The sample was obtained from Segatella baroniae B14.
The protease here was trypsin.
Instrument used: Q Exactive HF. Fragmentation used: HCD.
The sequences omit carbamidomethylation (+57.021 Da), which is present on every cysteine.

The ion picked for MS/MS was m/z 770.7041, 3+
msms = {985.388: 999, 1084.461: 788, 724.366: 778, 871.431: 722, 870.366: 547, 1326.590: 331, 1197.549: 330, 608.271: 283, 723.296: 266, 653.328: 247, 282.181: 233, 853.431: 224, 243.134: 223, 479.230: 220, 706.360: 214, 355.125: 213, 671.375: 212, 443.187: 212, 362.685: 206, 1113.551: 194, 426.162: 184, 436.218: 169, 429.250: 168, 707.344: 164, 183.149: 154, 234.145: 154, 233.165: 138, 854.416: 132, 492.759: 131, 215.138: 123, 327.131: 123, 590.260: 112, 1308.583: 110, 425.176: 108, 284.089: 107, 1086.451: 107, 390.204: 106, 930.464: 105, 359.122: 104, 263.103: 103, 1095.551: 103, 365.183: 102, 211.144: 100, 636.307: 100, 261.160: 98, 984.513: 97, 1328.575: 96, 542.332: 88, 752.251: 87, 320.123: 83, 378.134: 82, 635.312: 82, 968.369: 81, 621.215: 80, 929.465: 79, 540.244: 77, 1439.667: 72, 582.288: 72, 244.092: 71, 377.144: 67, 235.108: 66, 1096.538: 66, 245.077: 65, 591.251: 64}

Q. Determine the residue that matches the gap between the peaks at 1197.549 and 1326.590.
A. Delta = 129.041; match: glutamate (E) (residue mass 129.043).

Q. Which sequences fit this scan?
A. QGDAAPIAFIELVDFDENMSK
Match probability: 0.99
Other possibilities: none close

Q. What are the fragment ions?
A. 183.149 -> int PI-CO, 211.144 -> int PI, 215.138 -> int IE-CO, 233.165 -> int FI-CO, 234.145 -> y2, 235.108 -> int DF-CO, 243.134 -> int IE, 244.092 -> int EN, 245.077 -> int DE, 261.160 -> int FI, 263.103 -> int DF, 282.181 -> int API, 284.089 -> b3-NH3, 355.125 -> b4-NH3, 359.122 -> int DEN, 365.183 -> y3, 390.204 -> int FIE, 425.176 -> b5-H2O, 426.162 -> b5-NH3, 429.250 -> int PIAF, 443.187 -> b5, 479.230 -> y4, 540.244 -> b6, 542.332 -> int PIAFI, 590.260 -> y5-H2O, 591.251 -> y5-NH3, 608.271 -> y5, 635.312 -> b7-H2O, 636.307 -> b7-NH3, 653.328 -> b7, 671.375 -> int PIAFIE, 706.360 -> b8-H2O, 707.344 -> b8-NH3, 723.296 -> y6, 724.366 -> b8, 853.431 -> b9-H2O, 854.416 -> b9-NH3, 870.366 -> y7, 871.431 -> b9, 968.369 -> y8-NH3, 984.513 -> b10, 985.388 -> y8, 1084.461 -> y9, 1095.551 -> b11-H2O, 1096.538 -> b11-NH3, 1113.551 -> b11, 1197.549 -> y10, 1308.583 -> y11-H2O, 1326.590 -> y11, 1439.667 -> y12

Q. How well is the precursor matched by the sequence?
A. +0.8 ppm, based on a calculated m/z of 770.7035.

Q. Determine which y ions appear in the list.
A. y2, y3, y4, y5, y6, y7, y8, y9, y10, y11 and y12.

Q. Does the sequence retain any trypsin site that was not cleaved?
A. No missed sites.